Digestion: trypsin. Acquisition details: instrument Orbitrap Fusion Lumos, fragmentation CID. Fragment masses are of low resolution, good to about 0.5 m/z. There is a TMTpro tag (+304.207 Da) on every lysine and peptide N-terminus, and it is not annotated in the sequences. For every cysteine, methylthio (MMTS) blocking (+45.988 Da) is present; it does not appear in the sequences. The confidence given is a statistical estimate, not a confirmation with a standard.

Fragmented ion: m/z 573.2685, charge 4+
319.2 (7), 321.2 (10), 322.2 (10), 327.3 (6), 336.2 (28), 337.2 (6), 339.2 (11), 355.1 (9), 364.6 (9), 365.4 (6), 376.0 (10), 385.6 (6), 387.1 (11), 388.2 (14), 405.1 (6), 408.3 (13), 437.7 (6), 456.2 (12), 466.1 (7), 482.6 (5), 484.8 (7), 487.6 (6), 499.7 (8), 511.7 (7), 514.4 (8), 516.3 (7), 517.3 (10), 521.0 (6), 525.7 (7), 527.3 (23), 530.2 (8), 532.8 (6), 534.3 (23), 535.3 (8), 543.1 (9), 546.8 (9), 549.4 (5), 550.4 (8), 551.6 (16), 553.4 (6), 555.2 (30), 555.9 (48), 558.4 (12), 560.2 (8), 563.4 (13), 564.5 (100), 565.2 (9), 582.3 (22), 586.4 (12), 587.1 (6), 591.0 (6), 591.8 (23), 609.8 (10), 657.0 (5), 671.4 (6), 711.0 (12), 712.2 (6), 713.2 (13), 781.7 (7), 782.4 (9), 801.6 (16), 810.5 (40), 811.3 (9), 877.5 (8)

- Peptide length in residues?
  19 amino acid residues.

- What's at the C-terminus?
  Arginine, i.e. R.

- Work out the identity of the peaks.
  319.2: y3
456.2: y4
713.2: y6
525.7: y9++
810.5: y16++
534.3: b2
671.4: b3
336.2: b3++
364.6: b4++
535.3: b2 isotope

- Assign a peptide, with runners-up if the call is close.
  TQHGSGSGHSSSYEQHGSR, 0.99

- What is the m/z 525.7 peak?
  The ion y9++ gives the peak at m/z 525.7; it corresponds to the last 9 residues (SSYEQHGSR), charge 2+.